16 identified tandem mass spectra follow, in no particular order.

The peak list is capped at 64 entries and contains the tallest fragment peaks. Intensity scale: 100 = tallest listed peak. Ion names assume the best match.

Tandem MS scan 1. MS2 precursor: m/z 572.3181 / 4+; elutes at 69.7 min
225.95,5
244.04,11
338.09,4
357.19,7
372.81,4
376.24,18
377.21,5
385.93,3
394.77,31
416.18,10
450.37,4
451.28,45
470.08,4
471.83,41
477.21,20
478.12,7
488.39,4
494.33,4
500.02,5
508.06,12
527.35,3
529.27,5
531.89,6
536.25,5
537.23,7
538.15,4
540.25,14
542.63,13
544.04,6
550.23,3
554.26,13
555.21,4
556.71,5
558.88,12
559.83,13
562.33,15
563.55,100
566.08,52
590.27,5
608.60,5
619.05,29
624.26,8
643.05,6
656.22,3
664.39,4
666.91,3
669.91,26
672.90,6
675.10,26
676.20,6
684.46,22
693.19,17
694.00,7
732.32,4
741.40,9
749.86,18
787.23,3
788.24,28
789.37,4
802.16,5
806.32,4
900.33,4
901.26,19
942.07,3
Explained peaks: {"y3 +QIR": 416.18, "y4 +I": 529.27, "y8²⁺": 471.83, "y9²⁺ +E": 536.25, "y12²⁺ +NEA": 693.19, "y13²⁺ +I": 749.86, "y14²⁺ +L": 806.32, "b5": 675.10, "b6 +L": 788.24, "b6²⁺": 394.77, "b7 +I": 901.26, "b7²⁺": 451.28, "b9-H2O²⁺": 563.55, "b5 M+1": 676.20, "b6 M+1": 789.37}
Best candidate: (tmt)-ASSSILINEAEPTTNIQIR (prob. 99%)

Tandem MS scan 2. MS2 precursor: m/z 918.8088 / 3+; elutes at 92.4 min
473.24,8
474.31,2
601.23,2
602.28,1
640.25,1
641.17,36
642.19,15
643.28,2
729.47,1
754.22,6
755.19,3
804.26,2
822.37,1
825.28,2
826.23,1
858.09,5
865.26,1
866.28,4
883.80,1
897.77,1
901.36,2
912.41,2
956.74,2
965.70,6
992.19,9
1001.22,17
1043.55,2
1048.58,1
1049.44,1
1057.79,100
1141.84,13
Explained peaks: {"y2 +PK(tmt)": 473.24, "y4 +PA": 641.17, "y5 +L": 754.22, "y6 +A": 825.28, "y14²⁺": 866.28, "b14²⁺": 858.09, "b16²⁺ +QS": 965.70, "b17²⁺ +A": 1001.22, "b18²⁺ +L": 1057.79, "b20²⁺ +PA": 1141.84, "b17-H2O²⁺ or b17-NH3²⁺": 992.19, "y2 M+1": 474.31, "y5 M+1": 755.19, "y6 M+1": 826.23}
Best candidate: (tmt)-GMSHPGEVTATC(cam)WAQSALPAPK(tmt) (prob. 90%)

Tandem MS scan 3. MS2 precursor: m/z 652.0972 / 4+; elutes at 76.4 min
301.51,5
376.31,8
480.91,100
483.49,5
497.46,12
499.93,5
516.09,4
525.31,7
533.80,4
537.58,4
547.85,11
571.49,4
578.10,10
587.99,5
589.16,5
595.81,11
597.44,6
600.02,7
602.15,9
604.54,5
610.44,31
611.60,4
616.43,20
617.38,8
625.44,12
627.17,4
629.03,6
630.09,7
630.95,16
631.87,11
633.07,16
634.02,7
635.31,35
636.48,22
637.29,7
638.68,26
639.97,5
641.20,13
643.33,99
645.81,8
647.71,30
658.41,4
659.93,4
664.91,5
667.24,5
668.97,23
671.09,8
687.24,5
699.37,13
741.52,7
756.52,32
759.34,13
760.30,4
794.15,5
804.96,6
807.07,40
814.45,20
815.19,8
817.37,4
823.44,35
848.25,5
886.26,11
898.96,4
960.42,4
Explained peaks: {"y8²⁺": 480.91, "y11²⁺ +PPD": 635.31, "y12²⁺ +A": 671.09, "y13²⁺ +G": 699.37, "y14²⁺ +N": 756.52, "y15²⁺ +T": 807.07, "y17³⁺ +PH": 616.43, "b3 +(tmt)-DLL": 571.49, "b4 +S": 658.41, "b5 +T": 759.34, "b7²⁺ +PH": 497.46, "b8²⁺ +T": 547.85, "b11²⁺ +NGA": 668.97, "b14²⁺ +PPD": 823.44, "b5-H2O": 741.52, "b14-H2O²⁺": 814.45, "parent-H2O⁴⁺": 647.71, "b5 M+1": 760.30}
Best candidate: (tmt)-DLLSTPHTNGAPPDSGFLRPQR (prob. 90%)

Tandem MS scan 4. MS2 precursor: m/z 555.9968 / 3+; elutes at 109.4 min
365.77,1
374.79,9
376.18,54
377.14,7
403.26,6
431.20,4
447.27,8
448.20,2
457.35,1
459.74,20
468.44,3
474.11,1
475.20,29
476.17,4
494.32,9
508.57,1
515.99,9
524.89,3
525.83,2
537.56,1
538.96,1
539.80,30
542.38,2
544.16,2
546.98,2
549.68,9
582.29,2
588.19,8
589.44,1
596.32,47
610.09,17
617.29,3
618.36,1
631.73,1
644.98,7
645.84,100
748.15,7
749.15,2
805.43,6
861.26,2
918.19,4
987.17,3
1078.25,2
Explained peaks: {"y1 +K(tmt)": 376.18, "y2 +V": 475.20, "y3 +L": 588.19, "y4 +C(cam)": 748.15, "y4²⁺": 374.79, "y5²⁺ +L": 431.20, "b5": 805.43, "b5²⁺": 403.26, "b6 +L": 918.19, "b6²⁺": 459.74, "b7²⁺ +C(cam)": 539.80, "b8²⁺ +L": 596.32, "b9²⁺ +V": 645.84, "y1 M+1": 377.14, "y2 M+1": 476.17, "y4 M+1": 749.15}
Best candidate: (tmt)-SFQNVLC(cam)LVK(tmt) (prob. 99%)

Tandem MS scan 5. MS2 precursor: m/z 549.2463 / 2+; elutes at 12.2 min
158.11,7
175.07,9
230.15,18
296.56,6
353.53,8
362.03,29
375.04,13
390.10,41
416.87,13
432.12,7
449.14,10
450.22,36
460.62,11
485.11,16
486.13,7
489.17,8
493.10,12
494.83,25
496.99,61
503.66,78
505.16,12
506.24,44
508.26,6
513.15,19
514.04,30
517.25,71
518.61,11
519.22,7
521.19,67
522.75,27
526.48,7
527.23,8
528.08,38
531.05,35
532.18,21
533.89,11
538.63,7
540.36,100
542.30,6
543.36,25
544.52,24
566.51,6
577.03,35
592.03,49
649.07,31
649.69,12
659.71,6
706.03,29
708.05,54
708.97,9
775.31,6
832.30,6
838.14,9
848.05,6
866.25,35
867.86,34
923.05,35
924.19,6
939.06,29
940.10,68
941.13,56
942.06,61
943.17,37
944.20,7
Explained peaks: {"y1 +R": 175.07, "y4 +GC(cam)G": 449.14, "y5 +G": 506.24, "y6 +A": 577.03, "y7 +M": 708.05, "b1 +(tmt)-C(cam)": 390.10, "b2 +M": 521.19, "b3 +A": 592.03, "b4 +G": 649.07, "b5 +G": 706.03, "b6 +C(cam)": 866.25, "b7 +G": 923.05, "y3-NH3": 375.04, "b6-H2O": 848.05, "a1": 362.03, "a2": 493.10, "a6": 838.14, "parent-H2O²⁺": 540.36, "y7 M+1": 708.97, "b7 M+1": 924.19}
Best candidate: (tmt)-C(cam)MAGGC(cam)GR (prob. 99%)

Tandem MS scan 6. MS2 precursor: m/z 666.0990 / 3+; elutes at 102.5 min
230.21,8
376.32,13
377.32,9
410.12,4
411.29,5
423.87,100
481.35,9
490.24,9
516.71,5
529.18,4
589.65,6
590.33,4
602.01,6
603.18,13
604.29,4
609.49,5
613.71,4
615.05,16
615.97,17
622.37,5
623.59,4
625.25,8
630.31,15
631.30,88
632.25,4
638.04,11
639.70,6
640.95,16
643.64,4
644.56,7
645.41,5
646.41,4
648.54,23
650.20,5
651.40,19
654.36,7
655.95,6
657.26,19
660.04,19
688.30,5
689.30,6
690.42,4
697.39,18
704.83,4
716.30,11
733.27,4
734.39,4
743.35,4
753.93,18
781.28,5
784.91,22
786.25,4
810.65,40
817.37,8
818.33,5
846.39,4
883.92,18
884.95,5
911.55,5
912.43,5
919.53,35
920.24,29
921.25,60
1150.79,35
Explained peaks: {"y1 +K(tmt)": 376.32, "y3²⁺ +LK(tmt)": 423.87, "y4²⁺ +D": 481.35, "y6²⁺ +FA": 590.33, "y7²⁺ +T": 640.95, "y8²⁺ +L": 697.39, "y9²⁺ +L": 753.93, "y10²⁺ +L": 810.65, "b2 +(tmt)-FL": 490.24, "b8": 1150.79}
Best candidate: (tmt)-FLLLTFADLK(tmt)K(tmt) (prob. 99%)

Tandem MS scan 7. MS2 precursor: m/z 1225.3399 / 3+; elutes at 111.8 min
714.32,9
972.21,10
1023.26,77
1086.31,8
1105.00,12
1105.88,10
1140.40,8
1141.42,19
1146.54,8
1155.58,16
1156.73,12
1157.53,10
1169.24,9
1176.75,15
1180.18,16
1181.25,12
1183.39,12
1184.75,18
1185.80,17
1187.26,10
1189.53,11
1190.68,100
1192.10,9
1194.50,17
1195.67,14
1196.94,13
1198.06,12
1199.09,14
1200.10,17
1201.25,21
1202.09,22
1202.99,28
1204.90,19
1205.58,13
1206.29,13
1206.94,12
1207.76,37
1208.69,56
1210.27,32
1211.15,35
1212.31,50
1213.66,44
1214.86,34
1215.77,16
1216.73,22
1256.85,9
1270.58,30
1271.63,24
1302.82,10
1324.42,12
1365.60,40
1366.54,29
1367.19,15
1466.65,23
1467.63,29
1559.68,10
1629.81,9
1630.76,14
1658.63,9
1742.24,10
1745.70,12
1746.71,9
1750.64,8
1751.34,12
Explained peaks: {"y6": 714.32, "y12": 1365.60, "y13 +T": 1466.65, "y14 +Y": 1629.81, "b8": 1086.31, "b10 +AI": 1270.58, "b13 +STT": 1559.68, "b15 +SV": 1745.70, "b18²⁺ +NNA": 1023.26, "b23²⁺": 1324.42, "b29²⁺": 1658.63, "b31²⁺ +LA": 1750.64, "y10 or b9-NH3": 1140.40, "b10 M+1": 1271.63, "y12 M+1": 1366.54, "b15 M+1": 1746.71}
Best candidate: (tmt)-TNPIAFVNAISTTSVNNAYTPQLSLLQNLLAR (prob. 90%)

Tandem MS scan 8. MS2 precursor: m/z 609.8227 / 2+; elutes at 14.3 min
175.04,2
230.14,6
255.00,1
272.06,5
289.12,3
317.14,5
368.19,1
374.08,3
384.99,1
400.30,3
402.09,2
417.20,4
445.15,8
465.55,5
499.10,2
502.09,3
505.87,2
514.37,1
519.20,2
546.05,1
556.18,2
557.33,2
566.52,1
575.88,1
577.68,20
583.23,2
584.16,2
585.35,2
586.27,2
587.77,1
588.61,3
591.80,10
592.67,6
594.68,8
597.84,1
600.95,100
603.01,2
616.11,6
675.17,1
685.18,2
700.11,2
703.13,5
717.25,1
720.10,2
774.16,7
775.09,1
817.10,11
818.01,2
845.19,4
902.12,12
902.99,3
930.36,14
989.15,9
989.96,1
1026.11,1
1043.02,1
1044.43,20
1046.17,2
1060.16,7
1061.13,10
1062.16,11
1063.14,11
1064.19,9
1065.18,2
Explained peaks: {"y5": 603.01, "y7 +GN": 774.16, "y8 +A": 845.19, "y9 +G": 902.12, "b1 +(tmt)-S": 317.14, "b2 +G": 374.08, "b3 +A": 445.15, "b4 +G": 502.09, "b5 +N": 616.11, "b6 +S": 703.13, "b7 +N": 817.10, "b8 +L": 930.36, "b9 +N": 1044.43, "y2-NH3": 272.06, "y6-NH3": 700.11, "a3": 417.20, "parent-H2O²⁺": 600.95, "y7 M+1": 775.09, "b7 M+1": 818.01, "y9 M+1": 902.99}
Best candidate: (tmt)-SGAGNSNLNR (prob. 99%)

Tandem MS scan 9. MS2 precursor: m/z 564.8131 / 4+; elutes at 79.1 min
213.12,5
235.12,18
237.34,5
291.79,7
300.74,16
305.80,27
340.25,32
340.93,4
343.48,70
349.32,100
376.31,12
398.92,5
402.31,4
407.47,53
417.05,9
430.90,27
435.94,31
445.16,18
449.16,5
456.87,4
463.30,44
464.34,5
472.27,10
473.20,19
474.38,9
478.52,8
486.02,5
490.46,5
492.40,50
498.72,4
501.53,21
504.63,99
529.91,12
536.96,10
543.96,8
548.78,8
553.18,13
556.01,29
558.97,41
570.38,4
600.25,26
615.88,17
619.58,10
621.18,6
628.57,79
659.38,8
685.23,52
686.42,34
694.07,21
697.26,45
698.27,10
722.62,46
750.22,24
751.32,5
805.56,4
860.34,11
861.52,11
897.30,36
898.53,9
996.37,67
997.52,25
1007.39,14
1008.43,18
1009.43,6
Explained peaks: {"y7²⁺": 407.47, "y8²⁺ +G": 435.94, "y9²⁺ +L": 492.40, "y11²⁺ +SQ": 600.25, "y12²⁺ +G": 628.57, "y13²⁺ +I": 685.23, "b1 +(tmt)-L": 343.48, "b3 +AS": 501.53, "b12²⁺": 694.07, "b13²⁺ +G": 722.62, "y12-H2O²⁺": 619.58, "y16-H2O²⁺": 805.56}
Best candidate: (tmt)-LASQGDSIGSQLGPIHPPPR (prob. 99%)

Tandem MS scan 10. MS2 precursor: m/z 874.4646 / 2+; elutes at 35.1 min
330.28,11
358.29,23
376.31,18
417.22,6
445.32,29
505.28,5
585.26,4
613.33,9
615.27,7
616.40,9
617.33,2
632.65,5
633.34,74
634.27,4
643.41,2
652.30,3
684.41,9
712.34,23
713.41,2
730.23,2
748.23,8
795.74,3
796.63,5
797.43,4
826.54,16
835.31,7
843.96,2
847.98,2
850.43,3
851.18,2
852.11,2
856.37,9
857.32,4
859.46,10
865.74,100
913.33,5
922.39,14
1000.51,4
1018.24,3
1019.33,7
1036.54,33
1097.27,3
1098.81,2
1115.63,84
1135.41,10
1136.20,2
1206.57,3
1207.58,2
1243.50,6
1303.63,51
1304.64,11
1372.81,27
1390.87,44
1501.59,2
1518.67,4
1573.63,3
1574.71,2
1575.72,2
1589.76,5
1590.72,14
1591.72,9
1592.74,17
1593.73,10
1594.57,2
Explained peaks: {"y1 +K(tmt)": 376.31, "y2 +E": 505.28, "y3 +Q": 633.34, "y4 +D": 748.23, "y5 +S": 835.31, "y6 +S": 922.39, "y7 +N": 1036.54, "y8 +V": 1135.41, "y9 +A": 1206.57, "y10 +P": 1303.63, "y10²⁺": 652.30, "y11 +S": 1390.87, "b1 +(tmt)-Q": 358.29, "b2 +S": 445.32, "b4 +PA": 613.33, "b5 +V": 712.34, "b6 +N": 826.54, "b7 +S": 913.33, "b8 +S": 1000.51, "b9 +D": 1115.63, "b10 +Q": 1243.50, "y3-H2O": 615.27, "y3-NH3": 616.40, "a1": 330.28, "a2": 417.22, "a4": 585.26, "a5": 684.41, "b11 or y11-H2O": 1372.81, "parent-H2O²⁺": 865.74, "y3-NH3 M+1": 617.33, "y3 M+1": 634.27, "b5 M+1": 713.41, "y9 M+1": 1207.58, "y10 M+1": 1304.64}
Best candidate: (tmt)-QSPAVNSSDQEK(tmt) (prob. 99%)

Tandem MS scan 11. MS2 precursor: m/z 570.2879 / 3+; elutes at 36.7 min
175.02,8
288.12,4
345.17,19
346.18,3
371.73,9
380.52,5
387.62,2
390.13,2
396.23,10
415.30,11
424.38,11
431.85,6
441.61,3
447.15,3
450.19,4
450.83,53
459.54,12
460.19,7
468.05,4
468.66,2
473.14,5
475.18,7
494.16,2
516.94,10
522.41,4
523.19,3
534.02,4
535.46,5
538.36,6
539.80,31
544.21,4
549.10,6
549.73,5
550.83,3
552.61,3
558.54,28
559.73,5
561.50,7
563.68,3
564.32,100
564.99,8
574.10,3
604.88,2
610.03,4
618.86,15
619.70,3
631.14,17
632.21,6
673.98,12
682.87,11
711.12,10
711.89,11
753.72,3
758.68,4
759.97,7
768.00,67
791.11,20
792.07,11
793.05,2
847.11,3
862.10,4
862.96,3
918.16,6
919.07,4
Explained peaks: {"y1 +R": 175.02, "y2 +L": 288.12, "y3 +G": 345.17, "y5 +TQ": 574.10, "y6 +G": 631.14, "y7 +C(cam)": 791.11, "y7²⁺": 396.23, "y8 +A": 862.10, "y9²⁺ +S": 475.18, "b7²⁺": 424.38, "b8 +A": 918.16, "b8²⁺": 459.54, "b9²⁺ +C(cam)": 539.80, "b11²⁺ +GT": 618.86, "b12²⁺ +Q": 682.87, "b13²⁺ +G": 711.12, "b14²⁺ +L": 768.00, "b7-H2O²⁺": 415.30, "b8-H2O²⁺": 450.83, "parent-H2O³⁺": 564.32, "y6 M+1": 632.21, "y7 M+1": 792.07, "b8 M+1": 919.07}
Best candidate: (tmt)-SSPTSASAC(cam)GTQGLR (prob. 99%)

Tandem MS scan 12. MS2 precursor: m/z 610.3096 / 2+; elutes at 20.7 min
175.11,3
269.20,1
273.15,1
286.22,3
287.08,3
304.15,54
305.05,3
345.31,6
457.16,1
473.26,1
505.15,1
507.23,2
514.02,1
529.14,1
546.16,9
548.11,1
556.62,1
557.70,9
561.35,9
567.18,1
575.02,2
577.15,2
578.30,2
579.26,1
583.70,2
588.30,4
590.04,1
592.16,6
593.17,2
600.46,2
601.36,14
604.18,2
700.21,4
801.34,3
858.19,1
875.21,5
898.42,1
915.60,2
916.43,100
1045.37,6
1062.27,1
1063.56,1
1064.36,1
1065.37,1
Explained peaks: {"y1 +R": 175.11, "y2 +E": 304.15, "y7": 875.21, "b1 +(tmt)-D": 345.31, "b4 +QQV": 700.21, "b5 +T": 801.34, "b6 +D": 916.43, "b7 +E": 1045.37, "y2-H2O": 286.22, "y2-NH3": 287.08}
Best candidate: (tmt)-DQQVTDER (prob. 99%)

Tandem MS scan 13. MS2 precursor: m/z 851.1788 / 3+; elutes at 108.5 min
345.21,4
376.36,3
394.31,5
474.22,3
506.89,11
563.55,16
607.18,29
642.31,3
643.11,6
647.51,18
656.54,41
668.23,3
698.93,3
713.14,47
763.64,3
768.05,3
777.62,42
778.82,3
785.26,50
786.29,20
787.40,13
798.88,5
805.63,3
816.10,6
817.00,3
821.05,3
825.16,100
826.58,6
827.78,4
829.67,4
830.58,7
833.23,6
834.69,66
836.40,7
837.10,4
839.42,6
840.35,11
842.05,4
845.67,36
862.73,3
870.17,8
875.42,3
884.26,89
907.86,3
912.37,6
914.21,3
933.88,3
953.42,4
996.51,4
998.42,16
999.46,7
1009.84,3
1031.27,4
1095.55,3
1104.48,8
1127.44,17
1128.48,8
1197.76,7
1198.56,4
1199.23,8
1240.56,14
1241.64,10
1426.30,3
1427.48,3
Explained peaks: {"y3 +GLR": 345.21, "y4 +E": 474.22, "y7 +PTI": 785.26, "y9 +NV": 998.42, "y10 +E": 1127.44, "y11 +I": 1240.56, "b3²⁺ +(tmt)-SLK(tmt)": 394.31, "b6²⁺ +PGA": 506.89, "b7²⁺ +L": 563.55, "b8²⁺ +S": 607.18, "b9²⁺ +V": 656.54, "b10²⁺ +I": 713.14, "b11²⁺ +E": 777.62, "b9-H2O²⁺": 647.51, "b12²⁺ or y16²⁺": 834.69, "y8 or b13²⁺": 884.26, "y7 M+1": 786.29, "y9 M+1": 999.46, "y10 M+1": 1128.48, "y11 M+1": 1241.64}
Best candidate: (tmt)-SLK(tmt)PGALSVIENVPTIEGLR (prob. 99%)

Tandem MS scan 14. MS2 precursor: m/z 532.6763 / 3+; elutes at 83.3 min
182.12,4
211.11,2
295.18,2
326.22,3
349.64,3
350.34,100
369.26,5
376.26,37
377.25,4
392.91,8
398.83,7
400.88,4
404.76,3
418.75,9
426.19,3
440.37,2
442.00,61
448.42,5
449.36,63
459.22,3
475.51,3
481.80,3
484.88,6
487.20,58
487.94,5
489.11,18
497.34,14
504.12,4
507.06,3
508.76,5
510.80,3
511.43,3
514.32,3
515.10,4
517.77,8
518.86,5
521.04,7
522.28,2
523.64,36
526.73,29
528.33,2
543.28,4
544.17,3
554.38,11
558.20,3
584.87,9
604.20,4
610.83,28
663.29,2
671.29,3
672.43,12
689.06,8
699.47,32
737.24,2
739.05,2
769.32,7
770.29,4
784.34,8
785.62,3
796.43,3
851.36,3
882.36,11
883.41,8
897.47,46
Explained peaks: {"y1 +K(tmt)": 376.26, "y4 +PLI": 699.47, "y4²⁺": 350.34, "y5²⁺ +T": 400.88, "y7²⁺ +NL": 514.32, "b5": 796.43, "b6 +T": 897.47, "b6²⁺": 449.36, "y2 or b7-H2O²⁺": 489.11, "parent-H2O³⁺": 526.73, "y1 M+1": 377.25}
Best candidate: (tmt)-EIPNLTPLIK(tmt) (prob. 95%)

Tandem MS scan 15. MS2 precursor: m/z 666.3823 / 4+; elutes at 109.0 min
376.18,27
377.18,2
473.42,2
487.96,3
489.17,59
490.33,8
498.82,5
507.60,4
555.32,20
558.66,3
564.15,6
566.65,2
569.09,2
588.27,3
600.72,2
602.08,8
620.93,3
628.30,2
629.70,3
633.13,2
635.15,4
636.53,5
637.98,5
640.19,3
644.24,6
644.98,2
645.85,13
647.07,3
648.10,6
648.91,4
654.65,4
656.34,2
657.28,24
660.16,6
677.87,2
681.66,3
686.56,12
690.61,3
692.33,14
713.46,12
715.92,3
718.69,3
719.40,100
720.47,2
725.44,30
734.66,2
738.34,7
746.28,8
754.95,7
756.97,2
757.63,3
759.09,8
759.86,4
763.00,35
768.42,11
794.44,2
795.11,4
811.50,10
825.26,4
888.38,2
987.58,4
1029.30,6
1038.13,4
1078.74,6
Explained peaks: {"y1 +K(tmt)": 376.18, "y2 +I": 489.17, "y3 +V": 588.27, "y11²⁺": 768.42, "b4": 713.46, "b9²⁺": 645.85, "y1 M+1": 377.18, "y2 M+1": 490.33}
Best candidate: (tmt)-IQELEATLYNALQQETVIK(tmt) (prob. 99%)

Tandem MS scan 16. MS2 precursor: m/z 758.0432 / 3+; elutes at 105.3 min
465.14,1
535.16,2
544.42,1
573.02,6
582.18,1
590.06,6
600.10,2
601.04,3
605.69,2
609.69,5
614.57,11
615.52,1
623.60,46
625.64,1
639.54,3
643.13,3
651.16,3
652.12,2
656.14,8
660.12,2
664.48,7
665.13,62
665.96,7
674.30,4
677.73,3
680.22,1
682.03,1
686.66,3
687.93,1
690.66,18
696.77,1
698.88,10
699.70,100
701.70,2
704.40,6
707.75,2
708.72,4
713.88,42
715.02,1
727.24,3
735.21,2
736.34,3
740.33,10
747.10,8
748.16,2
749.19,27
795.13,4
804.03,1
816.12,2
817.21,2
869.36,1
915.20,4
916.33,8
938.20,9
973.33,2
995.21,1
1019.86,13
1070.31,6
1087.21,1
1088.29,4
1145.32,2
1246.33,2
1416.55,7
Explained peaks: {"b9²⁺": 590.06, "b10²⁺ +V": 639.54, "b15²⁺": 938.20, "b16²⁺ +Y": 1019.86, "b17²⁺ +T": 1070.31, "b13-H2O²⁺": 795.13}
Best candidate: (tmt)-VTGLFPGNYVESIMHYTD (prob. 90%)

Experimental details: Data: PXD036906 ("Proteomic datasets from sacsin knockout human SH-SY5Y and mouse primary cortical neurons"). Source species: Mus musculus. Cleavage enzyme: trypsin. The method of fragmentation was CID. Expect fragment mass errors of up to 0.5 m/z.